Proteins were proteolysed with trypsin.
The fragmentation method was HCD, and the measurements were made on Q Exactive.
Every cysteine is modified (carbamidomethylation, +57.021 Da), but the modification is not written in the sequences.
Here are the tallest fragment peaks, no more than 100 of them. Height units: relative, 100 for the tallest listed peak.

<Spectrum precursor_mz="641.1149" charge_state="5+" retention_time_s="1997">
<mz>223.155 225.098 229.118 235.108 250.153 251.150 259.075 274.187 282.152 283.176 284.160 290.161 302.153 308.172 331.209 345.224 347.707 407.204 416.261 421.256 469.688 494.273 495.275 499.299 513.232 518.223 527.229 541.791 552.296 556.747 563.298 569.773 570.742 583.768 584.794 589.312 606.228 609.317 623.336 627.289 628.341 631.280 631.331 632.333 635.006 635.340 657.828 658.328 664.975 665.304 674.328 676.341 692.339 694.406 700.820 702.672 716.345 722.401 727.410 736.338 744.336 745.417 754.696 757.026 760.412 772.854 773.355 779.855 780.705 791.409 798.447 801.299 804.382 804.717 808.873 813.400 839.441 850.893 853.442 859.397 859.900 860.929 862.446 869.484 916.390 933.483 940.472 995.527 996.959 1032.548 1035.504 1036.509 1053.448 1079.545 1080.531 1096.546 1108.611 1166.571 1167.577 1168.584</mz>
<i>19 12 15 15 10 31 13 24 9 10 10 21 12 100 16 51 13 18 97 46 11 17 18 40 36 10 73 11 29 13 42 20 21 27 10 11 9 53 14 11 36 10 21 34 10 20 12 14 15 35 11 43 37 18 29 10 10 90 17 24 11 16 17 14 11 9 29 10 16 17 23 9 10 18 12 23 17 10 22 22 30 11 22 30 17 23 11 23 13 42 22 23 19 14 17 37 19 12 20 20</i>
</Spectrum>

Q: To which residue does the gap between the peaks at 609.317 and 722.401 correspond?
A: The interval measures 113.084 and matches leucine or isoleucine (L/I), residue mass 113.084.

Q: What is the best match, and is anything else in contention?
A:
#1 AVHIMGLMSPGGVHSHEDHIYAAVEM[Oxidation]AAVR (secure)

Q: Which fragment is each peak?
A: 250.153 = y5-CH4SO^2, 274.187 = y2, 282.152 = y5^2, 290.161 = b3-H2O, 302.153 = IMG internal, 308.172 = b3, 345.224 = y3, 416.261 = y4, 421.256 = b4, 499.299 = y5-CH4SO, 552.296 = b5, 563.298 = y5, 609.317 = b6, 628.341 = y6-CH4SO, 664.975 = b19^3, 665.304 = b19^3 13C, 674.328 = y6-H2O, 692.339 = y6, 694.406 = a7, 702.672 = b20^3, 722.401 = b7, 727.410 = y7-CH4SO, 754.696 = y21^3, 757.026 = b21^3, 780.705 = b22^3, 791.409 = y7, 798.447 = y8-CH4SO, 804.382 = b23^3, 804.717 = b23^3 13C, 853.442 = b8, 862.446 = y8, 869.484 = y9-CH4SO, 933.483 = y9, 940.472 = b9, 996.959 = b19^2, 1032.548 = y10-CH4SO, 1096.546 = y10

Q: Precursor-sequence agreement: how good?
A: A theoretical m/z of 641.1136 puts the error at +2.0 ppm.

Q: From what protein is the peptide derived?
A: 2,3-bisphosphoglycerate-independent phosphoglycerate mutase (gpmI, B6EHF5), residues 117 to 146.